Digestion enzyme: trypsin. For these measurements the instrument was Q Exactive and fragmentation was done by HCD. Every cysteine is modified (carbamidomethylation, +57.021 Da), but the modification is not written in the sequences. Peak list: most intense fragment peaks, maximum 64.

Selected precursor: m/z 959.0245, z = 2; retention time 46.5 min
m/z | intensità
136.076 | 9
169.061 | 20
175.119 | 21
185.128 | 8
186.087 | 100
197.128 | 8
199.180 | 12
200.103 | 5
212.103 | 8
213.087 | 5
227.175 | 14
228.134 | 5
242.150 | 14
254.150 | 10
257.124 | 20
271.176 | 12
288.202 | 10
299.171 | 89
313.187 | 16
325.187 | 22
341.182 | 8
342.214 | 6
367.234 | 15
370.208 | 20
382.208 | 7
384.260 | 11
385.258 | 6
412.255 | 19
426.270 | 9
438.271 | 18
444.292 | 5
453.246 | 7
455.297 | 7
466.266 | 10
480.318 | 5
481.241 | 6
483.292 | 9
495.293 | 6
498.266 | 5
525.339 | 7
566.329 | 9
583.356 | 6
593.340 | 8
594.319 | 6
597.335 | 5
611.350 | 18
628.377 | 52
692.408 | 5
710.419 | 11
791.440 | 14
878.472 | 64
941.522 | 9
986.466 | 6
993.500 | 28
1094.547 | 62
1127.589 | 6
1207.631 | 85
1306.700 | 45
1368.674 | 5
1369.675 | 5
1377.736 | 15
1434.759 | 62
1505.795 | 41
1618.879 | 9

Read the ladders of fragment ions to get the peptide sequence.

With m/z 959.0245 and charge 2+, the precursor has a neutral mass of 1916.034 Da.

y ions: C-terminus first, starting mass water plus a proton (19.018):
y1 175.119: +156.101 = R
y2 288.202: +113.083 = L/I
y? 444.292: +156.090 = possibly R, or G + V (order not shown)
y? 628.377: +184.085 = possibly P + S (order not shown)
y? 791.440: +163.063 = Y
y? 878.472: +87.032 = S
y? 993.500: +115.028 = D
y? 1094.547: +101.047 = T
y? 1207.631: +113.084 = L/I
y? 1306.700: +99.069 = V
y? 1377.736: +71.036 = A
y? 1434.759: +57.023 = G
y? 1505.795: +71.036 = A
y? 1618.879: +113.084 = L/I
Last y ion to MH+: 298.16 = a gap that this step does not resolve

The b series goes from the N-terminus, and its starting value is a proton (1.007):
b2 186.087: +185.080 = possibly A + N, or G + Q (order not shown)
b3 299.171: +113.084 = L/I
b4 412.255: +113.084 = L/I
b5 483.292: +71.037 = A
b? 611.350: +128.058 = possibly Q, or A + G (order not shown)
b? 710.419: +99.069 = V

That gives [gap 185.080]LLAGAVLTDSY[gap 184.085][gap 156.090]LR; these steps do not settle the rest. Mass does not tell L from I, so L stands for either.

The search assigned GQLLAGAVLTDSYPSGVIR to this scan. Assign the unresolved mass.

Gap 185.080 -> GQ (185.080)
Gap 184.085 -> PS (184.085)
Gap 156.090 -> GV (156.090)
Whole peptide: calculated 1916.037 Da, measured 1916.034.

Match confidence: 0.99
Interpreted peaks:
- imm Y, 136.08
- b2-NH3, 169.06
- y1, 175.12
- internal LA, 185.13
- b2, 186.09
- internal LL-CO, 199.18
- internal AGA, 200.10
- internal LL, 227.18
- internal GAV, 228.13
- internal QL, 242.15
- a3, 271.18
- y2, 288.20
- b3, 299.17
- internal LAGA, 313.19
- internal PSGV, 341.18
- a4, 384.26
- b4, 412.26
- internal QLLA, 426.27
- y4, 444.29
- a5, 455.30
- b5-NH3, 466.27
- b5, 483.29
- a7, 583.36
- b7-H2O, 593.34
- b7-NH3, 594.32
- b7, 611.35
- y6, 628.38
- b8-H2O, 692.41
- b8, 710.42
- y7, 791.44
- y8, 878.47
- y9, 993.50
- y10, 1094.55
- y11, 1207.63
- y12, 1306.70
- y13, 1377.74
- y14, 1434.76
- y15, 1505.80
- y16, 1618.88